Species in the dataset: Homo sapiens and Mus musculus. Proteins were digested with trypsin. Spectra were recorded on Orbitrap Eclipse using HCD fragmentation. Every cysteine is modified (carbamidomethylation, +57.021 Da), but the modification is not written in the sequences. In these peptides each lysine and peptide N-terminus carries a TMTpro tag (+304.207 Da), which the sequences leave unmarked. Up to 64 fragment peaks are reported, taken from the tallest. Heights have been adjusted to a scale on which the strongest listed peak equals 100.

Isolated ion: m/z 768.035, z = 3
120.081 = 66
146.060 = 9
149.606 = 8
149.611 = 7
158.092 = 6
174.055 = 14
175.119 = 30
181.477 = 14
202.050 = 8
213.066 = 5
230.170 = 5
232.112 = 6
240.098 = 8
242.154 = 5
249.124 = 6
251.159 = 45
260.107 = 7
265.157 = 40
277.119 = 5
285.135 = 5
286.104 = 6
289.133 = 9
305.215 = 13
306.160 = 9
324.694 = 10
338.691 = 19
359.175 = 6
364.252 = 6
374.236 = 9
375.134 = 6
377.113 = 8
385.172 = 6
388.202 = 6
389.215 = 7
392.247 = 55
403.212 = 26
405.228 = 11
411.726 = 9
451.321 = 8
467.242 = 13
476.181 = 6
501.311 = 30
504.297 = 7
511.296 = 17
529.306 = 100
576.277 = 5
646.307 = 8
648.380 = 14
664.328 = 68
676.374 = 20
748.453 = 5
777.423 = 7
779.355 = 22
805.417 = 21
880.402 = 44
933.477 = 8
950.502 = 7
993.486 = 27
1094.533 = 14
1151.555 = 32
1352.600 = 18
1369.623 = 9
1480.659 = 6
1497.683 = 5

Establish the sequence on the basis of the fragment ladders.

The neutral mass is 2301.083 Da for the 3+ precursor at m/z 768.035.

Stepping through the y ions from the C-terminus, beginning from water plus a proton (19.018):
y1 175.119: +156.101 = R
y2 306.160: +131.041 = M
y3 405.228: +99.068 = V
y4 504.297: +99.069 = V
y5 664.328: +160.031 = C(+57.02)
y6 779.355: +115.027 = D
y7 880.402: +101.047 = T
y8 993.486: +113.084 = L/I
y9 1094.533: +101.047 = T
y11 1369.623: +275.090 = a gap that may be M(+15.99) + Q (this step gives no order)
y12 1497.683: +128.060 = Q
The whole peptide (MH+) lies 804.41 above the last y ion, matching a stretch of undetermined residues

Start at 1.007 (a proton) and follow the b series from the N-terminus:
b1 392.247: +391.240 = S with the terminal +304.21
b2 529.306: +137.059 = H
b3 676.374: +147.068 = F
b4 805.417: +129.043 = E
b5 933.477: +128.060 = Q
b ion 1151.555: +218.078 = a gap that may be A + M(+15.99), or M + S (this step gives no order)

From b 1151.555, y 1094.533 and the neutral mass: 57.01 = G

Together the steps give SHFEQ[gap 218.078]GTLTDCVVMR, with each open stretch written as its mass. Any L could be I.

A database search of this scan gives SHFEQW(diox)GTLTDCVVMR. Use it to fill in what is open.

218.078 = W(diox) (calculated 218.069)
Calculated mass 2301.084 Da; observed 2301.083 Da.

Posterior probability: 90%
Assigned peaks: 120.081 -> imm F | 158.092 -> y1-NH3+ | 175.119 -> y1+ | 232.112 -> internal-CV-CO | 249.124 -> internal-FE-CO | 260.107 -> internal-CV | 265.157 -> b2++ | 277.119 -> internal-FE | 285.135 -> internal-HF | 289.133 -> y2-NH3+ | 305.215 -> intact tag | 306.160 -> y2+ | 338.691 -> b3++ | 359.175 -> internal-CVV | 364.252 -> a1+ | 375.134 -> internal-DCV | 377.113 -> internal-TDC | 388.202 -> y3-NH3+ | 392.247 -> b1+ | 403.212 -> b4++ | 405.228 -> y3+ | 467.242 -> b5++ | 476.181 -> internal-EQW(diox) | 501.311 -> a2+ | 504.297 -> y4+ | 511.296 -> b2-H2O+ | 529.306 -> b2+ | 576.277 -> b6++ | 646.307 -> b8-H2O++ | 648.380 -> a3+ | 664.328 -> y5+ | 676.374 -> b3+ | 777.423 -> a4+ | 779.355 -> y6+ | 805.417 -> b4+ | 880.402 -> y7+ | 933.477 -> b5+ | 993.486 -> y8+ | 1094.533 -> y9+ | 1151.555 -> b6+ | 1352.600 -> y11-NH3+ | 1369.623 -> y11+ | 1480.659 -> y12-NH3+ | 1497.683 -> y12+